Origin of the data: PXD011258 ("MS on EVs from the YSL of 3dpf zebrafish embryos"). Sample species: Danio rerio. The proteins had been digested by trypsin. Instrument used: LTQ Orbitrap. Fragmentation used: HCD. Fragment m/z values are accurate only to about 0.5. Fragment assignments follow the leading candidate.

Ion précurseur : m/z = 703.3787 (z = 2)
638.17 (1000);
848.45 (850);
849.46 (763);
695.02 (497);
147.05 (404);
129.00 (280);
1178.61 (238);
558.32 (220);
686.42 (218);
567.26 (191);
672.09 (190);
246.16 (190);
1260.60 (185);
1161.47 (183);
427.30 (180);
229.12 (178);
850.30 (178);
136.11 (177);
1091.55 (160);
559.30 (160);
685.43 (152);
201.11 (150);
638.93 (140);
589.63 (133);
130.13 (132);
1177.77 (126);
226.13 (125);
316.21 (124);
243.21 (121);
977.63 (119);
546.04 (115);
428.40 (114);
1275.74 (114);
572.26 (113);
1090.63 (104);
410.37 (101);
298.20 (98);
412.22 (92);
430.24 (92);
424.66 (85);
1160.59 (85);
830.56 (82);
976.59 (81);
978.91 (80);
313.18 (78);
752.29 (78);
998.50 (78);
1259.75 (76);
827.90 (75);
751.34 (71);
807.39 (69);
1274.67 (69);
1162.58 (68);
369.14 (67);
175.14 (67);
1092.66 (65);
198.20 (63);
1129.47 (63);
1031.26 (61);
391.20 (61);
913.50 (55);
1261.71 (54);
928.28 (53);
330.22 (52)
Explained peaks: y1 +K (147.05); y2 +V (246.16); y5 +SAY (567.26); y6 +A (638.17); y8 +PL (848.45); y8^2 (424.66); y9 +K (976.59); y10 +N (1090.63); y10^2 (546.04); y11 +S (1177.77); y12 +P (1274.67); b3 +MPS (316.21); b4 +N (430.24); b5 +K (558.32); b12 (1259.75); y1-H2O (129.00); y3-H2O (391.20); b3-H2O (298.20); b4-H2O (412.22); a2 (201.11); b2 or y2-NH3 (229.12); b11 or y11-NH3 (1160.59); imm(Y) (136.11)
Plausible peptides: {"MPSNKPLASAYVK": "confident"}
Molecular formula: C63H104N16O18S
Calculated mass: 1404.7435 Da
Species: Danio rerio
Precursor neutral mass: 1404.743 Da
Peptide ends: one end was not made by the enzyme
Residues whose order the peaks leave open: P6-L7, S9-Y11